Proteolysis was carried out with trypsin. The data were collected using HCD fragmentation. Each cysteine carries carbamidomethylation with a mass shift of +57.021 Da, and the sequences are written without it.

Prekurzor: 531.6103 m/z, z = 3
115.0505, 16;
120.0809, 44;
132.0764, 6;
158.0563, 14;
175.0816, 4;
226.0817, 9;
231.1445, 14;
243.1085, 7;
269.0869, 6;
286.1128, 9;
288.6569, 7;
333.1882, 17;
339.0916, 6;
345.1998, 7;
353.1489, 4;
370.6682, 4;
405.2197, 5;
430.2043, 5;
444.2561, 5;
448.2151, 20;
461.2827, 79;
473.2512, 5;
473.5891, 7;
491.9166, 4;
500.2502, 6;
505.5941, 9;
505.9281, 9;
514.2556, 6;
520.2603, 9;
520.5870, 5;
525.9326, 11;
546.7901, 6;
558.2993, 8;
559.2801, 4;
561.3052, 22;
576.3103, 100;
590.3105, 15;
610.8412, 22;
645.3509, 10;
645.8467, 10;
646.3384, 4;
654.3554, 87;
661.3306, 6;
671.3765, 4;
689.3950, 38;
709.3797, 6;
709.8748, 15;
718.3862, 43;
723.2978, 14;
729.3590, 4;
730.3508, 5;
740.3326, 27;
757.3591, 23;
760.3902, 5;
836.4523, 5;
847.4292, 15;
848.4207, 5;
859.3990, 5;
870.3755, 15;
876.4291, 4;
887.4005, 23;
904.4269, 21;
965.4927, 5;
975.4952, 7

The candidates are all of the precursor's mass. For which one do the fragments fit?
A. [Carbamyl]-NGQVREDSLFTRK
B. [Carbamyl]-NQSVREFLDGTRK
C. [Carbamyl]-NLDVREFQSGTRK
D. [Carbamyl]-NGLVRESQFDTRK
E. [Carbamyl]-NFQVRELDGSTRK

B, [Carbamyl]-NQSVREFLDGTRK.

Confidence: very high, 99%
Identified fragments: 461.2827 = y4+ | 231.1445 = y4++ | 576.3103 = y5+ | 288.6569 = y5++ | 689.3950 = y6+ | 345.1998 = y6++ | 836.4523 = y7+ | 965.4927 = y8+ | 561.3052 = y9++ | 610.8412 = y10++ | 654.3554 = y11++ | 718.3862 = y12++ | 158.0563 = b1+ | 286.1128 = b2+ | 757.3591 = b6+ | 904.4269 = b7+ | 444.2561 = y4-NH3+ | 558.2993 = y5-H2O+ | 559.2801 = y5-NH3+ | 671.3765 = y6-H2O+ | 645.3509 = y11-H2O++ | 645.8467 = y11-NH3++ | 709.3797 = y12-H2O++ | 709.8748 = y12-NH3++ | 269.0869 = b2-NH3+ | 740.3326 = b6-NH3+ | 370.6682 = b6-NH3++ | 887.4005 = b7-NH3+ | 500.2502 = b8-H2O++ | 729.3590 = a6+ | 876.4291 = a7+ | 525.9326 = prec-NH3+++ | 430.2043 = DGTR internal | 120.0809 = immonium F